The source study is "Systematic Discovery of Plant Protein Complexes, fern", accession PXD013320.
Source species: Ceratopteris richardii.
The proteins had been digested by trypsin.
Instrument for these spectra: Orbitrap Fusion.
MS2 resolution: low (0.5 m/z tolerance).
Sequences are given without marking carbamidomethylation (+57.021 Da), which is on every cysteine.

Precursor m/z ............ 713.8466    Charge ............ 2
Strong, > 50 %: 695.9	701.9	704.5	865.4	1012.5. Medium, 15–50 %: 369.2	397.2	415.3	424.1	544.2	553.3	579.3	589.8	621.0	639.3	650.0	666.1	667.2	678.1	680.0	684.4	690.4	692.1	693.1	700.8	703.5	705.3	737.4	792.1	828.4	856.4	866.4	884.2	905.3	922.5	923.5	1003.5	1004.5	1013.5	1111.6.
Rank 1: EDAVFQALEYNK
Posterior probability: 0.99
Modifications: none | Error: +0.7 ppm | Share of listed intensity explained: 47% | Cleavages seen: 6 of 11 | Protein match: Signal peptidase complex subunit 3 (KP509_03G032100, A0A8T2UYF9) | Residues: 160-171 | Species: Ceratopteris richardii
Identified fragments:
| m/z | ion |
|---|---|
| 369.2 | y6²⁺ |
| 397.2 | b4-H2O |
| 415.3 | b4 |
| 424.1 | y3 |
| 553.3 | y4 |
| 690.4 | b6 |
| 704.5 | prec-H2O²⁺ |
| 737.4 | y6 |
| 856.4 | b8-H2O |
| 865.4 | y7 |
| 866.4 | y7 M+1 |
| 1003.5 | b9 |
| 1004.5 | b9 M+1 |
| 1012.5 | y8 |
| 1013.5 | y8 M+1 |
| 1111.6 | y9 |